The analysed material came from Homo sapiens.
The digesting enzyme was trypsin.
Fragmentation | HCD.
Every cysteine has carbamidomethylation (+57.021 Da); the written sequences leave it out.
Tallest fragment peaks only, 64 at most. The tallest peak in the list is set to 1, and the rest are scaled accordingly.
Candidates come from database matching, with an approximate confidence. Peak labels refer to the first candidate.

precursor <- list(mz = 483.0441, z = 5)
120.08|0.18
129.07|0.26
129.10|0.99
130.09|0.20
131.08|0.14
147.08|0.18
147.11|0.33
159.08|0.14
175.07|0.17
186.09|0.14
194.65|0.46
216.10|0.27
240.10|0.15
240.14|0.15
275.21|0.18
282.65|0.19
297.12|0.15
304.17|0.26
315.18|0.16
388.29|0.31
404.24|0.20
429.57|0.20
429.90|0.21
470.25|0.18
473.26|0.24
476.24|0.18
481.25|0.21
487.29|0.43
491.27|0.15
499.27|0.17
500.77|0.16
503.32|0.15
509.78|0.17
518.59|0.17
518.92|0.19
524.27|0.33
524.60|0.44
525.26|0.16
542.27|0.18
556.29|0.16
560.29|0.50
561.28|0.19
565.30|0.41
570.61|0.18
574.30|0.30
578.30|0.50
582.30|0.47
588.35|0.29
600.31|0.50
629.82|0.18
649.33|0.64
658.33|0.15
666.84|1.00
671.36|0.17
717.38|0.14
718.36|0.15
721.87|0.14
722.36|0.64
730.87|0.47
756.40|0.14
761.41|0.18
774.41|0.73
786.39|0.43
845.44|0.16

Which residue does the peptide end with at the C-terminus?
K, lysine.

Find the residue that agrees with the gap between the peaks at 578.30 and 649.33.
Spacing 71.03 -> alanine (A), residue mass 71.04.

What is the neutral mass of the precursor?
Mass (neutral) 2410.184 Da, computed as (m/z − 1.00728) × 5.

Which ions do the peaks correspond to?
y1 (147.11), y2 (275.21), y3 (388.29), y3^2 (194.65), y4 (503.32), y6 (761.41), y8^2 (509.78), y9^2 (574.30), y11^2 (666.84), y12^2 (730.87), b3 (404.24), b4 (491.27), b5 (578.30), b6 (649.33), b9^2 (476.24), y1-H2O (129.10), y1-NH3 (130.09), y8-H2O^2 (500.77), y9-H2O^2 (565.30), y10-NH3^2 (629.82), y11-NH3^2 (658.33), y12-H2O^2 (721.87), y12-NH3^2 (722.36), y13-NH3^2 (786.39), b2-NH3 (240.14), b4-H2O (473.26), b5-H2O (560.29), b7-H2O (718.36), SA-CO internal (131.08), SS-CO internal (147.08), SA internal (159.08), SS internal (175.07), QG internal (186.09), SQ internal (216.10), immonium F (120.08)

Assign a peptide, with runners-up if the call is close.
KQFSSASSQQGQEEKEEDLKK - 0.99